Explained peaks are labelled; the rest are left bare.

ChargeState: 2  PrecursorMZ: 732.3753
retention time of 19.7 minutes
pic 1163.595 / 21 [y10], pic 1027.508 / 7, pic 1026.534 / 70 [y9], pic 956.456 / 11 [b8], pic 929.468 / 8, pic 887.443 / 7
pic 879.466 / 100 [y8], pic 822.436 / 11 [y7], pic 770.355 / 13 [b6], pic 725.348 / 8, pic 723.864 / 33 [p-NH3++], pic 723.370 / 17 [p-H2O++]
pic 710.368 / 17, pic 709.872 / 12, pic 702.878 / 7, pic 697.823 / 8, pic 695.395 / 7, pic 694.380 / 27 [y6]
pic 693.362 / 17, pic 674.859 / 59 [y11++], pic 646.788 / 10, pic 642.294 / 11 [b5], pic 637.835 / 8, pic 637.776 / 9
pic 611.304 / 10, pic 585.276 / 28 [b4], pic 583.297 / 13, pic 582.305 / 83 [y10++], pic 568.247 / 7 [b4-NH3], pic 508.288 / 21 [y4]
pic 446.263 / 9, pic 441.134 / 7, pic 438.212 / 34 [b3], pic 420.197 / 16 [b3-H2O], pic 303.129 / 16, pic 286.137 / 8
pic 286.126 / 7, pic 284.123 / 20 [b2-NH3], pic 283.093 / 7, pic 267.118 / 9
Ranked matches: {"DK(cam)HFGQSVYAVR": "70%"}
Precursor neutral mass: 1462.736 Da

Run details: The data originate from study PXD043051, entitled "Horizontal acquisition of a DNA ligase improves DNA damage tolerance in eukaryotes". Species of origin: Adineta vaga. Recorded for this sample: material: whole animal soluble protein extract. The proteins were cleaved with trypsin. These spectra were measured on timsTOF Pro.